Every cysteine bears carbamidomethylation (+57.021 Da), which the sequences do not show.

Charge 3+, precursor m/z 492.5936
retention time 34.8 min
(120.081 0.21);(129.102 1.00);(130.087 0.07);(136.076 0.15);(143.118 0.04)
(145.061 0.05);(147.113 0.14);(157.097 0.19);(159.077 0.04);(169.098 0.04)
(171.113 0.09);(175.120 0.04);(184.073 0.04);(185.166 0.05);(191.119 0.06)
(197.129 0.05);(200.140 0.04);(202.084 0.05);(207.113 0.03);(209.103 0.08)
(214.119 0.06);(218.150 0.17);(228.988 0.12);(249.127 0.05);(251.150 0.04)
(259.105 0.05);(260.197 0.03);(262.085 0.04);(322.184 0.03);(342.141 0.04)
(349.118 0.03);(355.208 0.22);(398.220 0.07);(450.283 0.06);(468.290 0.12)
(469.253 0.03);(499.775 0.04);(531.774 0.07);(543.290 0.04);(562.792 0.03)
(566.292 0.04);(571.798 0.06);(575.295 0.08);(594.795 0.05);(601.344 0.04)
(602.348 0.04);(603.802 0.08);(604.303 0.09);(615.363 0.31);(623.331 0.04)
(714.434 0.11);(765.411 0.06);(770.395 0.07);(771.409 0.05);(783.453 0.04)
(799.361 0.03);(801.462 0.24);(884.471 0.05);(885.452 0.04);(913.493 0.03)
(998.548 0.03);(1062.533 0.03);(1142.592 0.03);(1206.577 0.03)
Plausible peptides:
- GVIGSGGM[Oxidation]SVFLHAK	0.99
Modified residues: oxidation on M8
Formula: C65H106N18O19S
Error: -0.9 ppm
Explained intensity: 77%
Bonds covered: 11 of 14
Fragment ions:
* 120.081 = imm. F
* 129.102 = a2
* 130.087 = y1-NH3
* 143.118 = IG-CO internal
* 145.061 = GS internal
* 147.113 = y1
* 157.097 = b2
* 171.113 = IG internal
* 184.073 = GSG-H2O internal
* 200.140 = y2-H2O
* 202.084 = GSG internal
* 209.103 = HA internal
* 218.150 = y2
* 251.150 = LH internal
* 259.105 = GSGG internal
* 262.085 = GGM[Oxidation] internal
* 349.118 = SGGM[Oxidation] internal
* 355.208 = y3
* 398.220 = FLH internal
* 450.283 = y4-H2O
* 468.290 = y4
* 469.253 = FLHA internal
* 499.775 = y10-CH4SO²⁺
* 531.774 = y10²⁺
* 543.290 = y11-CH4SO²⁺
* 566.292 = y11-H2O²⁺
* 571.798 = y12-CH4SO²⁺
* 575.295 = y11²⁺
* 594.795 = y12-H2O²⁺
* 603.802 = y12²⁺
* 604.303 = y12²⁺ M+1
* 615.363 = y5
* 714.434 = y6
* 783.453 = y7-H2O
* 801.462 = y7
* 998.548 = y10-CH4SO
* 1062.533 = y10
* 1142.592 = y12-CH4SO
* 1206.577 = y12

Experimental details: Recorded for this sample: organism: Metallosphaera javensis and Candidatus Micrarchaeota ARM-1; material: whole cells; treatment: co-culture with symbiont ARM-1. Digestion of the proteins employed trypsin. Data were collected with HCD fragmentation on Orbitrap Exploris 480.